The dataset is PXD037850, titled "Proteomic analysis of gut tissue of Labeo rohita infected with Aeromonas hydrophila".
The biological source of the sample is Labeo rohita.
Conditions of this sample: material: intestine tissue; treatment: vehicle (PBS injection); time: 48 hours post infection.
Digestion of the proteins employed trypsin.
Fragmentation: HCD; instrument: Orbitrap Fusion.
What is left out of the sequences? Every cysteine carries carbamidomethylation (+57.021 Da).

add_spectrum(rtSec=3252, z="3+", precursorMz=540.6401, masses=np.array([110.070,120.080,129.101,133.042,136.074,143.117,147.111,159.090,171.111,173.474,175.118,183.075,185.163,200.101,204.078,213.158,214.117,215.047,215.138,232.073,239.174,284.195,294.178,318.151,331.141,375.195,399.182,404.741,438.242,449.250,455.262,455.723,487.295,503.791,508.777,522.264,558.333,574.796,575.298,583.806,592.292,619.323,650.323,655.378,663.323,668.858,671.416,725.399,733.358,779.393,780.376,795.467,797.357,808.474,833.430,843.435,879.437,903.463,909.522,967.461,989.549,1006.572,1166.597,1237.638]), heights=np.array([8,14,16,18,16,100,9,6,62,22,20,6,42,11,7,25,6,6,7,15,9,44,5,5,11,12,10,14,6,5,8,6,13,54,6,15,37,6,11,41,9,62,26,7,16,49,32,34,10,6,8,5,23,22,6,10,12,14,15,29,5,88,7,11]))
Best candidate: AVIVACPTHLAAQIR
Posterior probability: 99%
Formula: C71H122N22O19S | Calculated monoisotopic mass: 1618.8977 Da | Mass error: +0.5 ppm | Matched intensity: 71% | Bonds covered: 11 of 14 | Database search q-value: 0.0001 | Observed mass: 1618.898 Da | Order not fixed by the main ion series: A1-V2, A12-I14
Identified fragments:
y1	175.12
y4	487.30
y5	558.33
y6	671.42
y7	808.47
y7 2+	404.74
y8	909.52
y8 2+	455.26
y9	1006.57
y9 2+	503.79
y10	1166.60
y10 2+	583.81
y11	1237.64
y11 2+	619.32
y12 2+	668.86
y13 2+	725.40
b2	171.11
b3	284.20
y9-NH3	989.55
y10-H2O 2+	574.80
y10-NH3 2+	575.30
a2	143.12
internal VI-CO	185.16
internal AQ	200.10
internal AC-CO	204.08
internal VI	213.16
internal AC	232.07
internal VAC	331.14
internal PTHL	449.25
imm H	110.07
imm C(cam)	133.04
Likely co-fragmented peptide: IGLM[Oxidation]QFAER (2+), giving y3 375.20, y4 522.26, y5 650.32, y6 797.36, y8 967.46